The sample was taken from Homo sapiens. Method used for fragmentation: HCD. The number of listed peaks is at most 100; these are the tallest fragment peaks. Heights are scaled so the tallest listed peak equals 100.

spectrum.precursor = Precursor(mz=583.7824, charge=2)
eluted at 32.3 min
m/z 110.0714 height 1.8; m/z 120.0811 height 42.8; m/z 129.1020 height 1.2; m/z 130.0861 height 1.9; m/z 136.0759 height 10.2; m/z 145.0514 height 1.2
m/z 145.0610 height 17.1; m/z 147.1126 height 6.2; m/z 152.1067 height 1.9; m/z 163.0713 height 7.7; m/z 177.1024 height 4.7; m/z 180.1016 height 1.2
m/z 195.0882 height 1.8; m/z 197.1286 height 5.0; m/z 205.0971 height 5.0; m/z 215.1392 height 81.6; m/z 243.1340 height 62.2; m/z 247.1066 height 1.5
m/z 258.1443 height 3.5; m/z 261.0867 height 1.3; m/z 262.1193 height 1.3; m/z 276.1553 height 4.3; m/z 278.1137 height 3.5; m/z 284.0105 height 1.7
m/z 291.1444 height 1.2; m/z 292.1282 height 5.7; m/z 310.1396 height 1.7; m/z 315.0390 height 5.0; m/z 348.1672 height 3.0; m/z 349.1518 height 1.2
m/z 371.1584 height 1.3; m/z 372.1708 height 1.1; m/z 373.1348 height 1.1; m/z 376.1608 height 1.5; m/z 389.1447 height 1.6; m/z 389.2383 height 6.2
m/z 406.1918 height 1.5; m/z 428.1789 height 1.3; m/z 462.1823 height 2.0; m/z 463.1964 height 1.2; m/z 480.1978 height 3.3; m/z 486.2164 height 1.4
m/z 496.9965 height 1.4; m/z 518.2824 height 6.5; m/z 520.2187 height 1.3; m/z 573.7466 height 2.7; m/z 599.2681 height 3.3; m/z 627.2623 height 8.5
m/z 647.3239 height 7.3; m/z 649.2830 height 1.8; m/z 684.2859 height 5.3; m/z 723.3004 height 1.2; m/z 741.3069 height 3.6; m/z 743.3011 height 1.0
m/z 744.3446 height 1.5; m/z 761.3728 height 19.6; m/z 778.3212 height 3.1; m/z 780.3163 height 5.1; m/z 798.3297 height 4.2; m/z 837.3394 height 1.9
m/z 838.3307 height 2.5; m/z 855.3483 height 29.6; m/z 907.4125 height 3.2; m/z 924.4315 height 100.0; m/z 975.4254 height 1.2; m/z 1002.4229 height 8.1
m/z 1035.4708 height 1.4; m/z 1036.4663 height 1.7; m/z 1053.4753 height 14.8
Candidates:
* LEYNEELEK 99%
Modified residues: none
Monoisotopic mass: 1165.5503 Da
Bond coverage: 8 of 8
From protein: Cyclin-dependent kinase 2-interacting protein (CINP, Q9BW66)
Location: 82-90
Precursor neutral mass: 1165.550 Da
Residues whose order the peaks leave open: none
What each peak is: 129.10 [y1-H2O], 130.09 [y1-NH3], 136.08 [immonium Y], 147.11 [y1], 215.14 [a2], 243.13 [b2], 258.14 [y2-H2O], 276.16 [y2], 278.11 [YN internal], 373.13 [NEE internal], 389.24 [y3], 486.22 [NEEL internal], 518.28 [y4], 647.32 [y5], 649.28 [b5], 744.34 [y6-NH3], 761.37 [y6], 778.32 [b6], 907.41 [y7-NH3], 924.43 [y7], 1035.47 [y8-H2O], 1036.47 [y8-H2O isotope], 1053.48 [y8]